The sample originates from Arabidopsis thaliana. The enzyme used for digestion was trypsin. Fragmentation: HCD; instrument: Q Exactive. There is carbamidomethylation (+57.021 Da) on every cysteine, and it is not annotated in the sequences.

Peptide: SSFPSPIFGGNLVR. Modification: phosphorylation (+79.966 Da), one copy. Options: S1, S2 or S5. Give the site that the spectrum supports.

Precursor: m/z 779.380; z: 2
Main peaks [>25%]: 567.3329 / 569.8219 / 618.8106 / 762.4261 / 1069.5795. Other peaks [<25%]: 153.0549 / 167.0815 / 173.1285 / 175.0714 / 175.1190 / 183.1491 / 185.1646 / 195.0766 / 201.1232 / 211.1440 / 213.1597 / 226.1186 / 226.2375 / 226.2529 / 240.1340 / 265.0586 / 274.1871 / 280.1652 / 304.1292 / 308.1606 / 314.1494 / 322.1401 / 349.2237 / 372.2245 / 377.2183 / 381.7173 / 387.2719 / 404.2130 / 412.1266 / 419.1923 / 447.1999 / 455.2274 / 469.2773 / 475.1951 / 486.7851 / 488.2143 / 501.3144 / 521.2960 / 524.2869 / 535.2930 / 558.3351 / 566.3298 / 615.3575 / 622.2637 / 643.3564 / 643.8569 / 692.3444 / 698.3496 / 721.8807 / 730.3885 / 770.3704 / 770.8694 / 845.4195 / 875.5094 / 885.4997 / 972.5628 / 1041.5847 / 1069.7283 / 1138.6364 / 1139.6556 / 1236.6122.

There is a fit between y11++ at 618.8106, y12++ at 692.3444 and y11 at 1236.6122 and S5, and none between y11++ at 618.8106, y12++ at 692.3444 and y11 at 1236.6122 and S2. Ion(s) y11++ at 618.8106, y12++ at 692.3444 and y11 at 1236.6122: match for S5, no match for S1. The position is S5, as in SSFPS(ph)PIFGGNLVR.

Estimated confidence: firm, 99%
Peak annotations: 175.0714 -> b2, 175.1190 -> y1, 183.1491 -> PI-CO internal, 185.1646 -> LV-CO internal, 211.1440 -> PI internal, 213.1597 -> LV internal, 265.0586 -> PS(ph) internal, 274.1871 -> y2, 304.1292 -> b3-H2O, 322.1401 -> b3, 381.7173 -> y7++, 387.2719 -> y3, 412.1266 -> FPS(ph) internal, 419.1923 -> b4, 475.1951 -> PS(ph)PI internal, 486.7851 -> y9++, 488.2143 -> b5-H3PO4, 501.3144 -> y4, 521.2960 -> y10-H3PO4++, 558.3351 -> y5, 569.8219 -> y11-H3PO4++, 615.3575 -> y6, 618.8106 -> y11++, 622.2637 -> PS(ph)PIF internal, 643.3564 -> y12-H3PO4++, 643.8569 -> y12-H3PO4++ isotope, 692.3444 -> y12++, 698.3496 -> b7-H3PO4, 730.3885 -> precursor-H3PO4++, 762.4261 -> y7, 770.3704 -> precursor-H2O++, 770.8694 -> precursor-NH3++, 845.4195 -> b8-H3PO4, 875.5094 -> y8, 972.5628 -> y9, 1041.5847 -> y10-H3PO4, 1138.6364 -> y11-H3PO4, 1236.6122 -> y11